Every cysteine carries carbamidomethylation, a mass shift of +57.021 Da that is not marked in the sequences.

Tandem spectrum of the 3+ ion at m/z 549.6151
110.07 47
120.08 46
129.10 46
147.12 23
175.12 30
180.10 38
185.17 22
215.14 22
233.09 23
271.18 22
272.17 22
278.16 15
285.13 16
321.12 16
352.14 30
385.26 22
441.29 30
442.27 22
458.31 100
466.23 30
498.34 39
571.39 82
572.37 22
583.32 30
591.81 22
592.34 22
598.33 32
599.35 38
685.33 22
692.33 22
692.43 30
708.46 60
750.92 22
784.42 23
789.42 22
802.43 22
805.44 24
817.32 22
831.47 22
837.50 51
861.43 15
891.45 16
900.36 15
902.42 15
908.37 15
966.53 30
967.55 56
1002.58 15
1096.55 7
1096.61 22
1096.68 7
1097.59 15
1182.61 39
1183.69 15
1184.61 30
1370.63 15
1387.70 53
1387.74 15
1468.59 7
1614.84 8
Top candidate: IM[Oxidation]GFSEEEHIGLLR
Assignment confidence: confident, 99%
Modified residues: oxidation on M2 | Elemental formula: C72H115N19O23S | Calculated monoisotopic mass: 1645.8134 Da | Backbone bonds with an ion: 6 of 13 | Measured neutral mass: 1645.823 Da
Ion assignments: 110.07 imm H, 120.08 imm F, 175.12 y_1, 271.18 y_2-NH3, 441.29 y_4-NH3, 458.31 y_4, 571.39 y_5, 591.81 y_10²⁺, 708.46 y_6, 837.50 y_7, 1182.61 y_10

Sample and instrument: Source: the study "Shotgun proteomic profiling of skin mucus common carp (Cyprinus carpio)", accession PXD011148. The sample is from Cyprinus carpio. Experimental condition: material: skin mucus; treatment: Ichthyophthirius multifiliis exposure by cohabitation; time: 9 days post-exposure; group: exposed 9 days. Digestion protease: trypsin. MS used: TripleTOF 5600.